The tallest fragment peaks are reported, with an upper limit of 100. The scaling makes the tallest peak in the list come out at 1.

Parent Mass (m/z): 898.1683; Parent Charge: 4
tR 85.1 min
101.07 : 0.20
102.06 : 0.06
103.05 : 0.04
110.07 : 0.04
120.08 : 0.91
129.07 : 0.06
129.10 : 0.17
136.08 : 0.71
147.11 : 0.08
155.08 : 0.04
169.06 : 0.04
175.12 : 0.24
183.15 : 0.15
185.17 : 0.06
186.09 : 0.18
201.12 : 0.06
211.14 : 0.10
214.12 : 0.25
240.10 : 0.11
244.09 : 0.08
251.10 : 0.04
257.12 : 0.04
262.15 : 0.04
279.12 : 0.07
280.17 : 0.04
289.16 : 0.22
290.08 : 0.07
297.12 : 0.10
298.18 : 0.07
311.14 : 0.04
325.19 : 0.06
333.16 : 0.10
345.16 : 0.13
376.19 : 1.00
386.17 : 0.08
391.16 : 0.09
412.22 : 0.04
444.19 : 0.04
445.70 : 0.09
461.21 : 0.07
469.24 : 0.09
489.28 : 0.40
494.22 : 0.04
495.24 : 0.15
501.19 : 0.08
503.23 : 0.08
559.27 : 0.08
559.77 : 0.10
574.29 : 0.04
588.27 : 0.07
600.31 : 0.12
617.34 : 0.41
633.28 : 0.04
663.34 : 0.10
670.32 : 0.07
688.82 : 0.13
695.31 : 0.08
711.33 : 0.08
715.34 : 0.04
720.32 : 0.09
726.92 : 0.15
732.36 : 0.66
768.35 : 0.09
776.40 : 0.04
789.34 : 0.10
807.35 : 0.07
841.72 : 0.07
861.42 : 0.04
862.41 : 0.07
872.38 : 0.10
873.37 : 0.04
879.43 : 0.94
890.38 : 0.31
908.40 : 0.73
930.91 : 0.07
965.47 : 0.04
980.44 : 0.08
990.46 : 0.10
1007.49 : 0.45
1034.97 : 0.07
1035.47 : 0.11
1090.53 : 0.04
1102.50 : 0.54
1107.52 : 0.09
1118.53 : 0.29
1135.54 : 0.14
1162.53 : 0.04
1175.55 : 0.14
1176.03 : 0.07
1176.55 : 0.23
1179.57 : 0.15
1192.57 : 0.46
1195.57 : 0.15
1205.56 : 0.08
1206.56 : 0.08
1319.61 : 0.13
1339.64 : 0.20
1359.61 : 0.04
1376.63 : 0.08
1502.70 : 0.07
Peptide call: KENSSSSSTPLSNGPLNGDVDYFGQQFDQISNR isolated at M+1
ID confidence: favoured, 80%
Could also be: KENSSSSSTPLSNGPLN[Deamidated]GDVDYFGQQFDQISNR (outside chance, 5%)
Either deamidation, or the instrument picked a heavier isotope.
Precursor neutral mass: 3588.644 Da (M+1 peak)
Peaks accounted for for the leading candidate: {"376.19": "y3+", "879.43": "y7+", "120.08": "immonium F", "908.40": "b9+", "136.08": "immonium Y", "732.36": "y6+", "1192.57": "y10+", "1007.49": "y8+", "617.34": "y5+", "489.28": "y4+", "890.38": "b9-H2O+", "1118.53": "b11+", "175.12": "y1+", "1176.55": "y10-NH3+ isotope", "289.16": "y2+", "1339.64": "y11+", "101.07": "immonium Q", "186.09": "internal-GQ", "495.24": "y8-H2O++", "183.15": "internal-PL-CO", "1135.54": "y9+", "1175.55": "y10-NH3+", "688.82": "b14++", "1319.61": "b13+", "600.31": "y5-NH3+", "1035.47": "b21-NH3++", "211.14": "internal-PL", "333.16": "internal-FGQ", "990.46": "y8-NH3+", "559.77": "b11++", "789.34": "b8-H2O+", "469.24": "internal-PLSNG", "445.70": "b9-H2O++", "391.16": "internal-QFD", "720.32": "b7+", "559.27": "y9-H2O++", "503.23": "b10++", "1206.56": "b12+ isotope", "244.09": "internal-EN", "1376.63": "b14+", "1205.56": "b12+", "386.17": "internal-NGDV", "862.41": "y7-NH3+", "670.32": "y11++", "298.18": "internal-PLS", "807.35": "b8+", "588.27": "y10-NH3++", "461.21": "internal-FGQQ", "1502.70": "y12+", "1034.97": "b21-H2O++", "201.12": "internal-LS", "325.19": "internal-PLN", "102.06": "immonium E", "311.14": "internal-YF", "280.17": "internal-PLS-H2O", "633.28": "b6+", "412.22": "internal-PLSN", "1090.53": "a11+", "257.12": "internal-QQ", "494.22": "b10-H2O++", "715.34": "y6-NH3+", "1359.61": "b14-NH3+", "861.42": "y7-H2O+", "155.08": "internal-GP"}

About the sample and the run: Source organism: Homo sapiens. Conditions of this sample: material: kidney tissue; method: LC-MS/MS, Q Exactive HF. Enzyme: trypsin. The fragments were produced by HCD.